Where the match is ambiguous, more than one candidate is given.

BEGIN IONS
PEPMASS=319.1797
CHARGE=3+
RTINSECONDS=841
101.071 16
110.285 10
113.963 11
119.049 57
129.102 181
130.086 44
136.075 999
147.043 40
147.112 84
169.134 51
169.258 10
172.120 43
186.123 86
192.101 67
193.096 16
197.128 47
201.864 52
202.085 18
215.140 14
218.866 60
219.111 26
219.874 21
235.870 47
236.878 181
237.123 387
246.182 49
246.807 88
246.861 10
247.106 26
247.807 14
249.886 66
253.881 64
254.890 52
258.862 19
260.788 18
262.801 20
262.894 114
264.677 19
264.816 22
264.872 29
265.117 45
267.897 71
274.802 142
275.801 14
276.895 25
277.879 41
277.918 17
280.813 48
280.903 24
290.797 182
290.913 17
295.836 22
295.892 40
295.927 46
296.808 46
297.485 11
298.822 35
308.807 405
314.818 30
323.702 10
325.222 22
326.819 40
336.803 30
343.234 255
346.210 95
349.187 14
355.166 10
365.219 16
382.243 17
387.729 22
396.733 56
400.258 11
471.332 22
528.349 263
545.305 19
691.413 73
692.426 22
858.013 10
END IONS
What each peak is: 147.112 (y1) | 246.182 (y2) | 343.234 (y3) | 172.120 (y3^2) | 471.332 (y4) | 528.349 (y5) | 264.677 (y5^2) | 691.413 (y6) | 346.210 (y6^2) | 396.733 (y7^2) | 265.117 (b2) | 129.102 (y1-H2O) | 130.086 (y1-NH3) | 325.222 (y3-H2O) | 387.729 (y7-H2O^2) | 247.106 (b2-H2O) | 237.123 (a2) | 169.134 (internal PV-CO) | 186.123 (internal GK) | 197.128 (internal PV) | 349.187 (internal YGK) | 382.243 (internal GKPV) | 136.075 (imm(Y))
Suggested sequence: YTYGKPVK [near certain, 99%]
Mass error: -0.2 ppm
Share of listed intensity explained: 53%
Species: Homo sapiens
Observed mass: 954.517 Da
Order taken from the database: none

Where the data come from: The sample was taken from Homo sapiens. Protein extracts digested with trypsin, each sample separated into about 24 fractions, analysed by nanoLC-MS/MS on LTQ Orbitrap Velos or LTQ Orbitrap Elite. The proteins had been digested by trypsin. Note that fragmentation was by HCD.